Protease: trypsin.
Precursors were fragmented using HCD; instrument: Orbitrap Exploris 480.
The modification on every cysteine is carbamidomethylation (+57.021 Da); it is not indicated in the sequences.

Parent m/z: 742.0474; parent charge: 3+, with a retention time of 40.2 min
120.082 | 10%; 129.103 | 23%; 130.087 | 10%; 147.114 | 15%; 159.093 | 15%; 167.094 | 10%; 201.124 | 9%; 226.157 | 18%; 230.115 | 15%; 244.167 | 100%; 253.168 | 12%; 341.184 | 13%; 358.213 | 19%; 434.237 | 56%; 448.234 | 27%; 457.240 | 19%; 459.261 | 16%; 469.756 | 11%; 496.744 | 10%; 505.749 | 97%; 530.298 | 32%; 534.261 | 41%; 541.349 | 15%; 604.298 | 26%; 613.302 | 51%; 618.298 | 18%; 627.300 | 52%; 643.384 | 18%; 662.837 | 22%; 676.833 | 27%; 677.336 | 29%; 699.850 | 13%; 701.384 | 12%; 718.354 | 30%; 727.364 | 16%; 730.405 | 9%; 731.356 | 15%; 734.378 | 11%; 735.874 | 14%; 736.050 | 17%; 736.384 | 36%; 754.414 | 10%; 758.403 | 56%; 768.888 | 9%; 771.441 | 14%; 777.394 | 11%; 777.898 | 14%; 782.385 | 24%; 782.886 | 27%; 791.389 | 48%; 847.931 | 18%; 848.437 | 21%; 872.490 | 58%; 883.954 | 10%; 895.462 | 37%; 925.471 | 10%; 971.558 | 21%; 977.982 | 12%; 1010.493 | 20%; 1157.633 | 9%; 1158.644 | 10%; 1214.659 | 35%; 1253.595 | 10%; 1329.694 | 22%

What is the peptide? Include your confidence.
- LRGTLCGHN[Deamidated]GWVTQIATNPK, confident

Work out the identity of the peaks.
y1-H2O	129.103
y1-NH3	130.087
y1	147.114
imm. W	159.093
int. VT	201.124
y2-H2O	226.157
int. TQ	230.115
y2	244.167
b2-NH3	253.168
y3-NH3	341.184
y3	358.213
b8^2	448.234
y4	459.261
b9-H2O^2	496.744
b9^2	505.749
y5	530.298
b10^2	534.261
b5	541.349
b11-H2O^2	618.298
b11^2	627.300
y6	643.384
b12^2	676.833
b12^2 M+1	677.336
b6	701.384
b13-H2O^2	718.354
b13^2	727.364
a7	730.405
parent-H2O^3	736.050
parent-NH3^3	736.384
y7-NH3	754.414
b7	758.403
y7	771.441
b14-H2O^2	782.385
b14-H2O^2 M+1	782.886
b14^2	791.389
b15^2	847.931
b15^2 M+1	848.437
y8	872.490
b8	895.462
y9	971.558
y18^2	977.982
b9	1010.493
y10	1157.633
y10 M+1	1158.644
y11	1214.659
b11	1253.595
y12	1329.694